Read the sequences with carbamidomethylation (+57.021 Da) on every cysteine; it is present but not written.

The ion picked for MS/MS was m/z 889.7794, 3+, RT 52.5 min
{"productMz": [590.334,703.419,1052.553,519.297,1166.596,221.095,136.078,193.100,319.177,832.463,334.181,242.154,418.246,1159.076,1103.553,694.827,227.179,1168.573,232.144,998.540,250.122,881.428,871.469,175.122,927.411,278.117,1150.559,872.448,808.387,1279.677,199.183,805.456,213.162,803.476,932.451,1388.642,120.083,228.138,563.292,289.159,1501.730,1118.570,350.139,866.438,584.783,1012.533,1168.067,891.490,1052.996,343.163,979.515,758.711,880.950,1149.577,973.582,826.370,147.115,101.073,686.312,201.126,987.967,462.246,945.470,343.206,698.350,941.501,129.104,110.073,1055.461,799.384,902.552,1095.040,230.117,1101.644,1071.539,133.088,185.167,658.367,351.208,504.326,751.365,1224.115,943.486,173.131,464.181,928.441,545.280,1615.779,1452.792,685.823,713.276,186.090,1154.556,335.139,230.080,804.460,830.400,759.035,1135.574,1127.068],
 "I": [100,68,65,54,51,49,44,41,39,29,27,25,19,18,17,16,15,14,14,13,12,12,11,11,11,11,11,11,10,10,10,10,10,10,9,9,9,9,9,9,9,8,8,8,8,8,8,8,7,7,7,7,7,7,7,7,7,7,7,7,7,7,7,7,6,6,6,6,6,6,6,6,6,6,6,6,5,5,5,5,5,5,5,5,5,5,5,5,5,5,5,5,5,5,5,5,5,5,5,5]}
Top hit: GYIQTLQHAM(ox)NDLNYGEIATVSGR (high, 99%)
Modifications: oxidation on M10
Calculated monoisotopic mass: 2666.2759 Da
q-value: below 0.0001
Source protein: 2,3-bisphosphoglycerate-independent phosphoglycerate mutase (gpmI, A0A2R7ZYQ7)
Position in protein: 162-185
Species: Carnobacterium divergens
Fragment ions: Q immonium = 101.073; H immonium = 110.073; Y immonium = 136.078; int. TV-CO = 173.131; y1 = 175.122; a2 = 193.100; int. TV = 201.126; b2 = 221.095; int. LN = 228.138; int. ND = 230.080; int. QT = 230.117; y2 = 232.144; int. IQ = 242.154; int. NY-CO = 250.122; int. NY = 278.117; y3 = 319.177; b3 = 334.181; int. NYG = 335.139; y7-H2O²⁺ = 343.206; int. YGE = 350.139; y4 = 418.246; b8-H2O²⁺ = 462.246; int. NYGE = 464.181; y5 = 519.297; b5-H2O = 545.280; b5 = 563.292; y6 = 590.334; b6-H2O = 658.367; b12-H2O²⁺ = 685.823; b12-NH3²⁺ = 686.312; b12²⁺ = 694.827; y7 = 703.419; b13²⁺ = 751.365; b14-H2O²⁺ = 799.384; b14²⁺ = 808.387; y8 = 832.463; y9-H2O = 871.469; y17²⁺ = 932.451; b8 = 941.501; y18-NH3²⁺ = 987.967; b9 = 1012.533; y10 = 1052.553; y20-NH3²⁺ = 1095.040; y20²⁺ = 1103.553; y11-NH3 = 1149.577; y11 = 1166.596; y22²⁺ = 1224.115; y12 = 1279.677; b12 = 1388.642; b13 = 1501.730; b14 = 1615.779

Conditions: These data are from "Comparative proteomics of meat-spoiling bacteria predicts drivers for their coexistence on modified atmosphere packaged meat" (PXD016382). Conditions of this sample: material: bacterial cells; medium: meat simulation medium; time: exponential growth phase. For digestion, trypsin was used. Precursors were fragmented using HCD; instrument: Q Exactive HF-X.